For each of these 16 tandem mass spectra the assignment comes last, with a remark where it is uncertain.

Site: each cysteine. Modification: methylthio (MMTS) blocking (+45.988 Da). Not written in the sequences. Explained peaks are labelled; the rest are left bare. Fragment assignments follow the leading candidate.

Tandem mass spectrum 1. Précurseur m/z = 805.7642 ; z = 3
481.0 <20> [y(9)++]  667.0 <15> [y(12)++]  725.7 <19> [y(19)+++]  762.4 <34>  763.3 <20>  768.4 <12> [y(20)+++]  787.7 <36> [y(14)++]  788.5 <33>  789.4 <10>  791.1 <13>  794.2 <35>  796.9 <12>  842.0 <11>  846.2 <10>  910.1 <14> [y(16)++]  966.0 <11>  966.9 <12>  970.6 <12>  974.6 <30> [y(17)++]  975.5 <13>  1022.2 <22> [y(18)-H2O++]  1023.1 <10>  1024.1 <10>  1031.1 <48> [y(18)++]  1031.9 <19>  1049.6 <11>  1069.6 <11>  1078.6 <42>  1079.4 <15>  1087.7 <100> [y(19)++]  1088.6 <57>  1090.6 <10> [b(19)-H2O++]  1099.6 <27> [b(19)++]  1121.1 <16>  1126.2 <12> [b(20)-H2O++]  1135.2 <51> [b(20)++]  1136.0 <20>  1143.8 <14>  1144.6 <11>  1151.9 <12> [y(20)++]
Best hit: IQLLEEDLERSEERLATATAK (confidence 99%)
Mods: none

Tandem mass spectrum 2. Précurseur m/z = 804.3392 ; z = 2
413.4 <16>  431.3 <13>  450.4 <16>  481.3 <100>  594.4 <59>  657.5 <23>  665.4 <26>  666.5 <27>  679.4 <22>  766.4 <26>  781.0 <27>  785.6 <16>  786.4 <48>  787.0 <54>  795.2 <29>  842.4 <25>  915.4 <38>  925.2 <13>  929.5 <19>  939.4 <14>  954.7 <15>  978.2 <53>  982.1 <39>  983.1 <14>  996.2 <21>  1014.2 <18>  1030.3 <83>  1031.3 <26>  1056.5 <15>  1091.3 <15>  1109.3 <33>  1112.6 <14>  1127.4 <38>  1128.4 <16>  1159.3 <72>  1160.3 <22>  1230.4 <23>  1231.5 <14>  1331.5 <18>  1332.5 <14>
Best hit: unknown

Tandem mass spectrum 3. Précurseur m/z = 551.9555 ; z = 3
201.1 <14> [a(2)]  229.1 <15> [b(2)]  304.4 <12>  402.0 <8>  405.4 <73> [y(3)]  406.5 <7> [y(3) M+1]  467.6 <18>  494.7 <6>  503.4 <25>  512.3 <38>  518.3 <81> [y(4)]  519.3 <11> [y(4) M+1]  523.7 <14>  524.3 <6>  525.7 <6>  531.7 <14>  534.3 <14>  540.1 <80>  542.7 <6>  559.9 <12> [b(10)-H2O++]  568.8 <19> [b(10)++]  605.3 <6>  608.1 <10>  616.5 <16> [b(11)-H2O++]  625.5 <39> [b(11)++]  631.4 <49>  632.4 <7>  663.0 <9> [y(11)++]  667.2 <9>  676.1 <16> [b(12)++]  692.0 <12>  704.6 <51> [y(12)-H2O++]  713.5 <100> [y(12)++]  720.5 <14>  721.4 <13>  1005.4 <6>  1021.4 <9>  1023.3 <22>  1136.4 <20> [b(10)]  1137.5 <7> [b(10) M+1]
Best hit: IDTTDLSSRFLTER (confidence 55%); else other (confidence 45%)

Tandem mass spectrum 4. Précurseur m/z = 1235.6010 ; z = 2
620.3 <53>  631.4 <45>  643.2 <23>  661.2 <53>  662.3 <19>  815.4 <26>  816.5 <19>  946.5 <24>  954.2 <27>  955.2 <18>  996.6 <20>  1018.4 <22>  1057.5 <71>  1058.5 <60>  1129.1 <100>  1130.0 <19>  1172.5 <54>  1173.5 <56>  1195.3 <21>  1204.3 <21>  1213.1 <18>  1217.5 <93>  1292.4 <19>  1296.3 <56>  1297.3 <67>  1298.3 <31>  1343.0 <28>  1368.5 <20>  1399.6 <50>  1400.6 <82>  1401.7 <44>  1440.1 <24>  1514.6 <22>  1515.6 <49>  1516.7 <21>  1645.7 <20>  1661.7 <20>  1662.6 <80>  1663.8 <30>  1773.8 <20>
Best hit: no reliable match

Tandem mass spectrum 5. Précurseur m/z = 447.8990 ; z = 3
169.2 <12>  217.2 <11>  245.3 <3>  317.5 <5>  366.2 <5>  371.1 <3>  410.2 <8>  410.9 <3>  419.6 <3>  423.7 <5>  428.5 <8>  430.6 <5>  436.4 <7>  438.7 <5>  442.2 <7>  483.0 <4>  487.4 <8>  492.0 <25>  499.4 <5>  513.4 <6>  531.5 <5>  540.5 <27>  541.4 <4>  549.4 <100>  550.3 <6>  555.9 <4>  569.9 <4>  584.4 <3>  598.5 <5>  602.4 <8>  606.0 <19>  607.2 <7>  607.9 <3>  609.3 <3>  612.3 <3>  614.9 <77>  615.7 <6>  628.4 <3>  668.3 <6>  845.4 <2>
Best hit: no reliable match

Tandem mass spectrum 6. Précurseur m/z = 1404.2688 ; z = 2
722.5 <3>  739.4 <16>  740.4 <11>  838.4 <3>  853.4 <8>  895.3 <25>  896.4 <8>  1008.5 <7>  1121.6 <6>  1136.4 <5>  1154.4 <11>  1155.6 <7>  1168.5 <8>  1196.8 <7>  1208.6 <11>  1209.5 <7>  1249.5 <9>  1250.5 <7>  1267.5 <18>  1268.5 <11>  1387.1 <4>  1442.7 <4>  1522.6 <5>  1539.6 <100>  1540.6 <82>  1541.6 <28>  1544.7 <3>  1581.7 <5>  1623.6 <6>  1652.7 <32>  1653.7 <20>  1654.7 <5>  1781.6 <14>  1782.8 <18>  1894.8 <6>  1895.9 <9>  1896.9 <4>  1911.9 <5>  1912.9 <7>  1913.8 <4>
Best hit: unidentified

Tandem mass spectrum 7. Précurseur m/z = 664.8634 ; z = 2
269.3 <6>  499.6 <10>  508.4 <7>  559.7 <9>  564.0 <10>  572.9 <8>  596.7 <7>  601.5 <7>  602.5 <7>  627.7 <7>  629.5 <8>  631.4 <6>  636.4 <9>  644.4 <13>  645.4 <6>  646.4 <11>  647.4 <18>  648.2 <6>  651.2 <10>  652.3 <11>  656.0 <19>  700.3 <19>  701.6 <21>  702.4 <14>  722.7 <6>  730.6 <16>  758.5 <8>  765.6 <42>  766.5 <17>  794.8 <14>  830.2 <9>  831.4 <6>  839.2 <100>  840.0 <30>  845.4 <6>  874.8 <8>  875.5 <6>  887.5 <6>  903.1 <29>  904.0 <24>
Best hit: unknown

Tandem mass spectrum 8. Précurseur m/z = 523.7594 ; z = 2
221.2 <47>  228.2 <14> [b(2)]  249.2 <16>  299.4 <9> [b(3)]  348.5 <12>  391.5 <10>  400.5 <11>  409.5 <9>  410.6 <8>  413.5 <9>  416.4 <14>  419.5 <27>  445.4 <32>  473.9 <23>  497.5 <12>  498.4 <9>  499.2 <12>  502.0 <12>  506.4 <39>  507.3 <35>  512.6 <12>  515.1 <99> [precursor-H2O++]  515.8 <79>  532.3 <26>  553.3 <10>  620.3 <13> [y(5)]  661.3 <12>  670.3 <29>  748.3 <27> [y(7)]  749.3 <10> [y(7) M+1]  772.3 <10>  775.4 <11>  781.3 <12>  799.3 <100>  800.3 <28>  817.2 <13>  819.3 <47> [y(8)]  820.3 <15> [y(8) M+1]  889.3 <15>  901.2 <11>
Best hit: LNAGAQESEK (confidence 40%); else other (confidence 60%)

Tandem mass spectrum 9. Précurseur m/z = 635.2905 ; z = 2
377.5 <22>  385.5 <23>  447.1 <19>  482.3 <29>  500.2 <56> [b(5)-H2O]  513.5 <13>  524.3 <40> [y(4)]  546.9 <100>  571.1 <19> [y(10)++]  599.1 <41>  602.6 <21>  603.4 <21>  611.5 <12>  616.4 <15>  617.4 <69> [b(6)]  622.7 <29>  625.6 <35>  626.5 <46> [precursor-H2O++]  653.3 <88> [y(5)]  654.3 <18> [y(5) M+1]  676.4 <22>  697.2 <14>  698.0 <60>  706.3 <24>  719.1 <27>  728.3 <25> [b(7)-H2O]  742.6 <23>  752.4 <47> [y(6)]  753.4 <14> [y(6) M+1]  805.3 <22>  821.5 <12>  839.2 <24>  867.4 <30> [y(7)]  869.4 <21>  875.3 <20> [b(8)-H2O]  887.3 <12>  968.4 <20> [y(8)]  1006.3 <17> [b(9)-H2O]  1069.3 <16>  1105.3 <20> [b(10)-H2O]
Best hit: EGDTDVEFMVK (confidence 90%)
Mods: none

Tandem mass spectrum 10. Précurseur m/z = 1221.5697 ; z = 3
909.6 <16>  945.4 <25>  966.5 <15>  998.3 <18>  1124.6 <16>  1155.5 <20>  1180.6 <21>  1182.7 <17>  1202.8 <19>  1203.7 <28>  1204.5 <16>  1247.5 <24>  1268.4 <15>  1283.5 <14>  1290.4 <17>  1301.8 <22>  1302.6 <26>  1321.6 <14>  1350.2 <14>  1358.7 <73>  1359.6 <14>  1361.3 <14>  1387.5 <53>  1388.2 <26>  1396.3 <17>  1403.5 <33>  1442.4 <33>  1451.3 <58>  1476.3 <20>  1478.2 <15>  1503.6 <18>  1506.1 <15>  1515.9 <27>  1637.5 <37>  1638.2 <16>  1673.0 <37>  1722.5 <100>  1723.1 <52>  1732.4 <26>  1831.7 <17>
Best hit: not identified

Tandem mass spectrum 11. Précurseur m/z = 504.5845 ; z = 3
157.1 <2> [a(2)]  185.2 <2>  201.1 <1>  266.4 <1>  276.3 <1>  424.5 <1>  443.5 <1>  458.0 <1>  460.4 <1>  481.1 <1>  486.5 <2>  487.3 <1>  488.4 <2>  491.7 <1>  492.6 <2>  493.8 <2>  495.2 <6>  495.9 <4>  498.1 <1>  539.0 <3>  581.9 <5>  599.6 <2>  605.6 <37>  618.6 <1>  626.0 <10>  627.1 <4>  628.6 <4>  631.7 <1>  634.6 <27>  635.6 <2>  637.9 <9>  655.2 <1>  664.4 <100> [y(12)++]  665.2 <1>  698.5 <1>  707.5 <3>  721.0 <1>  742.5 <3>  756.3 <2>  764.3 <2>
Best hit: AIGDKGDVEFDAFK (confidence 55%); else other (confidence 45%)

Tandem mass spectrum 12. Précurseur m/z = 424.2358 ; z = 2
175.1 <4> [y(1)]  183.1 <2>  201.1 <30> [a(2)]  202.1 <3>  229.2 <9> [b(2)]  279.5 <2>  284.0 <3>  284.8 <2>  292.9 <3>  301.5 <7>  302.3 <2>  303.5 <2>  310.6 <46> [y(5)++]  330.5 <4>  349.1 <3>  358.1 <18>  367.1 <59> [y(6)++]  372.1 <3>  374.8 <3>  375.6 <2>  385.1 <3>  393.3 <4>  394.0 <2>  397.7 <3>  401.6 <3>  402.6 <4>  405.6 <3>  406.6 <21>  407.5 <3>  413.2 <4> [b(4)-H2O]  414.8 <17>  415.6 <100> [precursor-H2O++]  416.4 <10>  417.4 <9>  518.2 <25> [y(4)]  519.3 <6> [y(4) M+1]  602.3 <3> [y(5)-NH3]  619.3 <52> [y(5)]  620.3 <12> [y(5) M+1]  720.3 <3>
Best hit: DLTTNKR (confidence 90%)
Mods: none

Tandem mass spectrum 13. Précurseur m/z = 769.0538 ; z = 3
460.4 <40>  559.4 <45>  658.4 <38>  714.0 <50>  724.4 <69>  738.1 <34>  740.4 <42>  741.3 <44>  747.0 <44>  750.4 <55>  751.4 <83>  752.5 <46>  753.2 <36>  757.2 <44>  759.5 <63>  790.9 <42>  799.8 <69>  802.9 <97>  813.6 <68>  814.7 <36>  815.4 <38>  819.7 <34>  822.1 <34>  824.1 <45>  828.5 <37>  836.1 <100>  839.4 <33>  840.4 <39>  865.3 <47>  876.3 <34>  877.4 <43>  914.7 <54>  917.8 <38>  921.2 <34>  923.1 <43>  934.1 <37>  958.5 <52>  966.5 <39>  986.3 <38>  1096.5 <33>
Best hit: unidentified

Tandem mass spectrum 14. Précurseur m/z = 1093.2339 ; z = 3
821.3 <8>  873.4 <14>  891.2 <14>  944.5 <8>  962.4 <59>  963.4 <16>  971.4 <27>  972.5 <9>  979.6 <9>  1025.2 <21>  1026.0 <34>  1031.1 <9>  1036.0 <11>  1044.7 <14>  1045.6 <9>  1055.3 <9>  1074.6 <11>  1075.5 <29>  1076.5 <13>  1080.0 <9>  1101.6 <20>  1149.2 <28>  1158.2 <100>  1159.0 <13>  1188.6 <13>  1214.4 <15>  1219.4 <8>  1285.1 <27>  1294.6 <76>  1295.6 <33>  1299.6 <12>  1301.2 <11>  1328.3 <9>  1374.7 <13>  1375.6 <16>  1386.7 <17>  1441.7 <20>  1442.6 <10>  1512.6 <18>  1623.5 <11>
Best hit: none found

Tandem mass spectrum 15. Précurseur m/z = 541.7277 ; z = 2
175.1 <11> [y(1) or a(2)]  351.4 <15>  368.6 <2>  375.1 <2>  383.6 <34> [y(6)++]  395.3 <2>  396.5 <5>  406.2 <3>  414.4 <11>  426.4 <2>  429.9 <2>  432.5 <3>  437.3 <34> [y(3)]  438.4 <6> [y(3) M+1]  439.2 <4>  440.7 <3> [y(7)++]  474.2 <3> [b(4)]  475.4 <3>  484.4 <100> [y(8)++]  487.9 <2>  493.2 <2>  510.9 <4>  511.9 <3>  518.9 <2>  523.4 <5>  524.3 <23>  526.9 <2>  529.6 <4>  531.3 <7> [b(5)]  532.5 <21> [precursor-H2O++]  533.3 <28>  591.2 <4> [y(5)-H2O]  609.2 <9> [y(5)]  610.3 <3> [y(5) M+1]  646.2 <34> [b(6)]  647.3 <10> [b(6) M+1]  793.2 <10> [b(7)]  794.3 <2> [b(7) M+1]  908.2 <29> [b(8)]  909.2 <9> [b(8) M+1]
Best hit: DSDRGDFDR (confidence 99%)
Mods: none

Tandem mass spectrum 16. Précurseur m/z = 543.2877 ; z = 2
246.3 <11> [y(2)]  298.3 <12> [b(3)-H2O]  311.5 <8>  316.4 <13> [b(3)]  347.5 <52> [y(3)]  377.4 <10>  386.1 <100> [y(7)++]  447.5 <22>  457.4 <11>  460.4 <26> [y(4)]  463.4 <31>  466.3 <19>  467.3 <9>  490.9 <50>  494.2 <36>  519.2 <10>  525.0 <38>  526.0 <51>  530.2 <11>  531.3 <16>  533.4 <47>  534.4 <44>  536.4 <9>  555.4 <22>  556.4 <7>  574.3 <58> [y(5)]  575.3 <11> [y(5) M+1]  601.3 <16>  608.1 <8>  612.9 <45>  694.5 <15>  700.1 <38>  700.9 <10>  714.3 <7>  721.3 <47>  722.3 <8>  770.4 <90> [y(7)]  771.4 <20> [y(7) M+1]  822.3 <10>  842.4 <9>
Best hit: EGEPVNLTAR (confidence 65%); else other (confidence 35%)

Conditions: Taxonomy: Bemisia tabaci. Recorded for this sample: material: whole adult insects; medium: cotton seedlings. Digested with trypsin. MS/MS acquired on LTQ Orbitrap Velos. The fragment scans are low resolution (about ±0.5 m/z).